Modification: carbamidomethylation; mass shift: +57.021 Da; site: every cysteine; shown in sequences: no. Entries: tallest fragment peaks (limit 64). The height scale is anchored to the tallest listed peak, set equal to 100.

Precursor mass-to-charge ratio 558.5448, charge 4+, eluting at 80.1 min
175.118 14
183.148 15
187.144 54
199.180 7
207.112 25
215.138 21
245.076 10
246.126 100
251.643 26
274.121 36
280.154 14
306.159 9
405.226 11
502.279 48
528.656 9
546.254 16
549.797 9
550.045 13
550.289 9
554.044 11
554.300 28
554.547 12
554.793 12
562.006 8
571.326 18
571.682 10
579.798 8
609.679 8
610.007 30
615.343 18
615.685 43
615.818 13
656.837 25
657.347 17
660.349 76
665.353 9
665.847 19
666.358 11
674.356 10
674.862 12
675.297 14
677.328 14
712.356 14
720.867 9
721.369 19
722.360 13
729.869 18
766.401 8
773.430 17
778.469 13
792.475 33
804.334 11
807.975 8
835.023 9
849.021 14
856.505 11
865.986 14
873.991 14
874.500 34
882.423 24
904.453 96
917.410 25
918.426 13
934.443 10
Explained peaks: 175.118 [y1]; 306.159 [y2]; 405.226 [y3]; 502.279 [y4]; 251.643 [y4(2+)]; 280.154 [y5(2+)]; 660.349 [y6]; 773.430 [y7]; 615.343 [y17(3+)]; 546.254 [b6]; 675.297 [b7]; 804.334 [b8]; 917.410 [b9]; 579.798 [b11(2+)]; 665.847 [b13(2+)]; 729.869 [b14(2+)]; 656.837 [b13-H2O(2+)]; 720.867 [b14-H2O(2+)]; 721.369 [b14-NH3(2+)]; 554.044 [prec-H2O(4+)]
Proposed sequence: KGDSSAEELKLATQLTGPVMR
Confidence in the match: very high, 99%
Mods: none
Precursor error: -5.7 ppm
Explained intensity: 31%
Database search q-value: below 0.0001
Order not shown by the fragments: K1-S4, S5-A6, K10-L11, A12-T13

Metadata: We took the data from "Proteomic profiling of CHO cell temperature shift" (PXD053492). The sample comes from Cricetulus griseus. Proteins were subjected to digestion with trypsin. These are HCD spectra acquired on Orbitrap Eclipse.